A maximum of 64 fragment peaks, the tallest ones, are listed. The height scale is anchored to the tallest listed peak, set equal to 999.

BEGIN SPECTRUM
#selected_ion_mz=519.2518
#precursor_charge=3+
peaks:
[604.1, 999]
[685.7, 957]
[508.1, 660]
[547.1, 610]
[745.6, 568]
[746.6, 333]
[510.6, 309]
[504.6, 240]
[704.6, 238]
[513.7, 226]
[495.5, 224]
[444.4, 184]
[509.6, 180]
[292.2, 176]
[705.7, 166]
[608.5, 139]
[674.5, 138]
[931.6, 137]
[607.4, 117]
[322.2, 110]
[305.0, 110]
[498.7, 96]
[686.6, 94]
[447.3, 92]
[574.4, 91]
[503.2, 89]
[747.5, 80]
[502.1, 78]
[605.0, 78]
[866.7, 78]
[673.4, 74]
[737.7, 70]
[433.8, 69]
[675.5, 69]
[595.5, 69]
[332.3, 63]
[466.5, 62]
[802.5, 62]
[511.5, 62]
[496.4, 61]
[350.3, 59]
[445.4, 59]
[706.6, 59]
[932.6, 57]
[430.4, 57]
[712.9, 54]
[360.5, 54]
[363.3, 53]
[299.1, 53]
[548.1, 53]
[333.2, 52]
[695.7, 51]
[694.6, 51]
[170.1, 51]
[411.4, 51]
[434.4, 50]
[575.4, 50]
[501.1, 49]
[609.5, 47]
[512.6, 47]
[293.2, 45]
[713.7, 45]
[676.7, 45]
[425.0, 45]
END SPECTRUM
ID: WYNPEEEIYGKK - confident, 99%
Elemental formula: C73H102N16O22
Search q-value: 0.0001
Precursor neutral mass: 1554.734 Da
Order not shown by the fragments: Y9-K12
Fragment assignments:
495.5,y4
608.5,y5
305.0,y5^2+
866.7,y7
433.8,y7^2+
498.7,y8^2+
547.1,y9^2+
604.1,y10^2+
685.7,y11^2+
350.3,b2
447.3,b3-NH3
322.2,a2
496.4,y4 13C
609.5,y5 13C

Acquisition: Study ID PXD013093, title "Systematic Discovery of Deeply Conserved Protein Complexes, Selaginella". The origin of the sample is Selaginella moellendorffii. The sample: run type: fraction series; material: green tissue; extract: native protein extract, size exclusion chromatography; fraction: SEC fraction 20. The digesting enzyme was trypsin. Acquired on Orbitrap Fusion Lumos. Expect fragment mass errors of up to 0.5 m/z.